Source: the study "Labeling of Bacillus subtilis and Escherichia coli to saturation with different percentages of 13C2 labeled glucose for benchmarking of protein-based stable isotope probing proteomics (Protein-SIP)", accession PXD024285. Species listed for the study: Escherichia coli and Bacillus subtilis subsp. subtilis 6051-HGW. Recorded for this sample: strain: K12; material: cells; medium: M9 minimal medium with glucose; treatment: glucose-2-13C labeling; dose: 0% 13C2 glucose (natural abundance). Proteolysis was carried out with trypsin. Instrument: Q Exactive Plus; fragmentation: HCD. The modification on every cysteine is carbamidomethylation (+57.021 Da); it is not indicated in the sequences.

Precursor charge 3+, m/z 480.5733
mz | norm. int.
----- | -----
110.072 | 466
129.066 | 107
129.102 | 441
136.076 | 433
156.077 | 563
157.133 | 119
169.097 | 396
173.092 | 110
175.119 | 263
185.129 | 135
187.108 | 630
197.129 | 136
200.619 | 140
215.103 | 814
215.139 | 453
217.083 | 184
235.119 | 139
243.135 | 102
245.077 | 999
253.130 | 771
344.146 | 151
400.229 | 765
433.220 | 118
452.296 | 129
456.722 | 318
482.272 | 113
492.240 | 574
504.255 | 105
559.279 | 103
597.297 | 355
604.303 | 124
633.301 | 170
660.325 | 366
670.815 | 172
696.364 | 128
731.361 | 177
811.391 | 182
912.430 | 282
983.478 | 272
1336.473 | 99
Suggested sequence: VDEIATDVDKTPH
Est. probability: 99%
Lower-ranked matches: none found
PTMs: none
Elemental formula: C61H98N16O24
Mass error: +2.8 ppm
Intensity explained: 67%
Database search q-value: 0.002
Species: Escherichia coli
Termini: one end was not made by the enzyme
Annotated peaks:
- 110.072: imm. H
- 156.077: y1
- 157.133: int. IA-CO
- 173.092: int. AT
- 185.129: int. IA
- 187.108: a2
- 215.103: b2
- 215.139: int. EI-CO
- 217.083: int. TD
- 235.119: y2-H2O
- 243.135: int. EI
- 245.077: int. DE
- 253.130: y2
- 344.146: b3
- 456.722: y8^2
- 482.272: y4
- 492.240: y9^2
- 597.297: y5
- 604.303: y11-H2O^2
- 670.815: y12^2
- 696.364: y6
- 811.391: y7
- 912.430: y8
- 983.478: y9